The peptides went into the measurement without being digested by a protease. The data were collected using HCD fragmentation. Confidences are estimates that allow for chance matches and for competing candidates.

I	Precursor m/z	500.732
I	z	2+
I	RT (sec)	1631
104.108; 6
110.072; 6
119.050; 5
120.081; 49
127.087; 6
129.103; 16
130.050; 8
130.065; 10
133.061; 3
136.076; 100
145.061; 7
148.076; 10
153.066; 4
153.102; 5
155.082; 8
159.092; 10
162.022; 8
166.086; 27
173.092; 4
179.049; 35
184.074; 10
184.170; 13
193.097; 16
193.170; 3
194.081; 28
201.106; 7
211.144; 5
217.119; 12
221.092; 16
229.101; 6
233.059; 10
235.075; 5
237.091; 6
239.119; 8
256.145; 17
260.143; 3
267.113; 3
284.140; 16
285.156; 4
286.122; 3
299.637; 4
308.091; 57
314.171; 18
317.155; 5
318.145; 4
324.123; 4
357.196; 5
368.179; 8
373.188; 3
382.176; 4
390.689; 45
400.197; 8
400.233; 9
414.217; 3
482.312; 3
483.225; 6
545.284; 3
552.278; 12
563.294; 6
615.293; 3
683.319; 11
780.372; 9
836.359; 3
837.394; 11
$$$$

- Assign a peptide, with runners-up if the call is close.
  YGPMKSGNF
Confidence in the match: 0.99

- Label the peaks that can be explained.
  y1 +F (166.086) | y5 (552.278) | y6 +M (683.319) | y7 +P (780.372) | y7++ (390.689) | y8 +G (837.394) | b2 +YG (221.092) | b3 +P (318.145) | y1-H2O (148.076) | y7-NH3++ (382.176) | a2 (193.097) | internal GPM (286.122) | internal PMK (357.196) | internal GPMK (414.217) | internal PMKSGN (615.293) | imm. F (120.081) | imm. Y (136.076)

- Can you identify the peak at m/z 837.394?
  The peak at m/z 837.394 is assigned to y8, which represents the last 8 residues (GPMKSGNF), charge 1+.

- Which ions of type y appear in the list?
  y1, y5, y6, y7 and y8.

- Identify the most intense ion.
  The peak at m/z 136.076 is imm. Y: the immonium ion of tyrosine.

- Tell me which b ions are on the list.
  b2 and b3.